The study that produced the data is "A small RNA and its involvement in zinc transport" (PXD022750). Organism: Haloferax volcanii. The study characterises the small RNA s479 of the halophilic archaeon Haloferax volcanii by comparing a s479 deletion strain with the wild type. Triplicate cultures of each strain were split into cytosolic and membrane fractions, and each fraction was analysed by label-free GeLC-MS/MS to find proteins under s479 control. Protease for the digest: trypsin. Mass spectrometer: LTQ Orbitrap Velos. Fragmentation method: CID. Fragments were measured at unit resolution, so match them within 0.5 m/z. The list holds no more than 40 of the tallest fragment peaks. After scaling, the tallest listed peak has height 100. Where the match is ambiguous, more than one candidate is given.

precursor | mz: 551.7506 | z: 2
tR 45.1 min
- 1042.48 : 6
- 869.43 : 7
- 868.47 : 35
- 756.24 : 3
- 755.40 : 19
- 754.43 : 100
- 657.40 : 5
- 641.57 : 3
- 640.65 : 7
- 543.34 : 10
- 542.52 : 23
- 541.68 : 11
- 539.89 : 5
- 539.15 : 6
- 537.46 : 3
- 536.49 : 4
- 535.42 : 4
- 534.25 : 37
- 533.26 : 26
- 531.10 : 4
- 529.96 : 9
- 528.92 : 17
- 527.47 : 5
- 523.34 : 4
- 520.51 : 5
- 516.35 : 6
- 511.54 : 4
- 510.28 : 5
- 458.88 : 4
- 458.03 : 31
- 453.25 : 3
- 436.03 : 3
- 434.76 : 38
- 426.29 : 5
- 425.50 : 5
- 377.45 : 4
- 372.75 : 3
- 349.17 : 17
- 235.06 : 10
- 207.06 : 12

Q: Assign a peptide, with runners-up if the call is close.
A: AYNPFGYDR [almost certain, 99%]

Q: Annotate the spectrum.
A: 453.25 y3, 510.28 y4, 657.40 y5, 754.43 y6, 868.47 y7, 434.76 y7++, 516.35 y8++, 235.06 b2, 349.17 b3, 207.06 a2, 542.52 p-H2O++, 755.40 y6 iso1, 869.43 y7 iso1

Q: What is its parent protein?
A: A-type ATP synthase subunit I (FQA18_05205, A0A6C0UN68), residues 719 to 727 (not unique: other genes encoding it, 1).

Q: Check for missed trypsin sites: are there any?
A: No missed cleavages.

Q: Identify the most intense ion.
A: The ion y6 accounts for m/z 754.43: the last 6 residues (PFGYDR), charge 1+.